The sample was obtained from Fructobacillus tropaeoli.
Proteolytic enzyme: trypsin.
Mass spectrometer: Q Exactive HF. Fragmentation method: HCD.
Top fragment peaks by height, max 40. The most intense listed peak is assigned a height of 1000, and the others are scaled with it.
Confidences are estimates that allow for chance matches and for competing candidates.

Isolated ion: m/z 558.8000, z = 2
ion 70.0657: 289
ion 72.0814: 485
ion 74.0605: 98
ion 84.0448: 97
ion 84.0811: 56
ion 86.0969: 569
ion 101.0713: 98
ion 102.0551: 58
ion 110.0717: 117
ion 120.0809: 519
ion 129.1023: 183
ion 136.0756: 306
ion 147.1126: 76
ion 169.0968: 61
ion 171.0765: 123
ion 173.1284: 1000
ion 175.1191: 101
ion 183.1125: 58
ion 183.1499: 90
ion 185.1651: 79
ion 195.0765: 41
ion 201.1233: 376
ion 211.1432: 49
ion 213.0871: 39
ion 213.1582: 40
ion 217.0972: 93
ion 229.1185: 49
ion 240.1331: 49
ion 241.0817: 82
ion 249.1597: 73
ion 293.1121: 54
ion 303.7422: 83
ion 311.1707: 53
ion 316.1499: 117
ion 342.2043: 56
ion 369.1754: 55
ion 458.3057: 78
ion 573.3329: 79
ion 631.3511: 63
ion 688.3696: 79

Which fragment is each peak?
Imm-V at 72.0814, a1 at 74.0605, Imm-L/I at 86.0969, a2 at 173.1284, y1 at 175.1191, b2-H2O at 183.1125, VL-CO internal at 185.1651, b2 at 201.1233, VL internal at 213.1582, DI internal at 229.1185, b3 at 316.1499, y4 at 458.3057, y5 at 573.3329, y6 at 688.3696

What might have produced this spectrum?
TVDIDDVLAR
Assignment confidence: secure
Other possibilities: none found